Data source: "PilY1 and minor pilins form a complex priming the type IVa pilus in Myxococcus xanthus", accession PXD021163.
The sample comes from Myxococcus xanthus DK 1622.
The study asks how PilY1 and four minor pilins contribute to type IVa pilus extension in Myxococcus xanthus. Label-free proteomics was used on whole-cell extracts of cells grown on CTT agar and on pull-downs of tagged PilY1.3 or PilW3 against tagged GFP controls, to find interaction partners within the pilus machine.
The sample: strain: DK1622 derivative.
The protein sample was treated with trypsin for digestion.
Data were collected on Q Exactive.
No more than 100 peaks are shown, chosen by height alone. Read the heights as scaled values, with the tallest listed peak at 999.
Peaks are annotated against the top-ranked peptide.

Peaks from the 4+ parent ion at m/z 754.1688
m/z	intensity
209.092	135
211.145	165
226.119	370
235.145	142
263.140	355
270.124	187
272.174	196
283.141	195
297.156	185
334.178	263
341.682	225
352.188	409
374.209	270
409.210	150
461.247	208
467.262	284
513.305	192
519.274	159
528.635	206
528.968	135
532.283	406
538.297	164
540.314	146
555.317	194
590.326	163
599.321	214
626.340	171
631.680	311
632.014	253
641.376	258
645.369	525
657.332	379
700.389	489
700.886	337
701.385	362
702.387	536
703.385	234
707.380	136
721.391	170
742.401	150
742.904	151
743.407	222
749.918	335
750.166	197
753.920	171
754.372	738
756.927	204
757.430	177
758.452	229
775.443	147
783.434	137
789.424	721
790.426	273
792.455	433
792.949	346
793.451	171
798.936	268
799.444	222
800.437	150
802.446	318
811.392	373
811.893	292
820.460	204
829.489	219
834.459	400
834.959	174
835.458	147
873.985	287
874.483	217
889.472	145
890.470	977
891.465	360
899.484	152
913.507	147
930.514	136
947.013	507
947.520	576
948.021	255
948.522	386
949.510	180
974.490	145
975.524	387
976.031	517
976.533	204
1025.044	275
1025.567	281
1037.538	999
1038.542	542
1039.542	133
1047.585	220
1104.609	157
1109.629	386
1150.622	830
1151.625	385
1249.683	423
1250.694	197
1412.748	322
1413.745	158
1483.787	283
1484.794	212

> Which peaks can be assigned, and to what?
645.369: y6
702.387: y7
789.424: y8
890.470: y9
1037.538: y10
519.274: y10²⁺
1150.622: y11
1249.683: y12
1412.748: y13
1483.787: y14
742.401: y14²⁺
798.936: y15²⁺
834.459: y16²⁺
599.321: y17³⁺
947.013: y18²⁺
631.680: y18³⁺
975.524: y19²⁺
1025.044: y20²⁺
226.119: b2
889.472: y17-H2O²⁺
209.092: b2-NH3
409.210: b4-NH3
721.391: b7-NH3
820.460: b8-NH3
1047.585: b10-NH3
1104.609: b11-NH3
700.389: b14-H2O²⁺
756.927: b15-H2O²⁺
792.455: b16-H2O²⁺
873.985: b17-H2O²⁺
749.918: precursor-NH3⁴⁺
235.145: YV-CO internal
263.140: YV internal
283.141: GPQ internal
297.156: PQA internal
334.178: AYV internal
632.014: y18³⁺ M+1
700.886: b14-H2O²⁺ M+1
701.385: b14-H2O²⁺ M+2
703.385: y7 M+1
742.904: y14²⁺ M+1
743.407: y14²⁺ M+2
750.166: precursor-NH3⁴⁺ M+1
757.430: b15-H2O²⁺ M+1
790.426: y8 M+1
799.444: y15²⁺ M+1
834.959: y16²⁺ M+1
835.458: y16²⁺ M+2
874.483: b17-H2O²⁺ M+1
947.520: y18²⁺ M+1
948.021: y18²⁺ M+2
948.522: y18²⁺ M+3
976.031: y19²⁺ M+1
976.533: y19²⁺ M+2
1038.542: y10 M+1
1039.542: y10 M+2
1151.625: y11 M+1
1250.694: y12 M+1
1413.745: y13 M+1
1484.794: y14 M+1

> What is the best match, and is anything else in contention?
#1 QPVTKPSVQVGPQALAYVIFTSGSTGRPK, probability 0.99

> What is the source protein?
Non-ribosomal peptide synthetase/polyketide synthase (MXAN_3779, Q1D5W2), residues 4878 to 4906.

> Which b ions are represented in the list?
b2.

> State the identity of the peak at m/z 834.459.
The signal at m/z 834.459 corresponds to y16²⁺, namely the last 16 residues (ALAYVIFTSGSTGRPK), charge 2+.

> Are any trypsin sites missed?
The peptide contains none.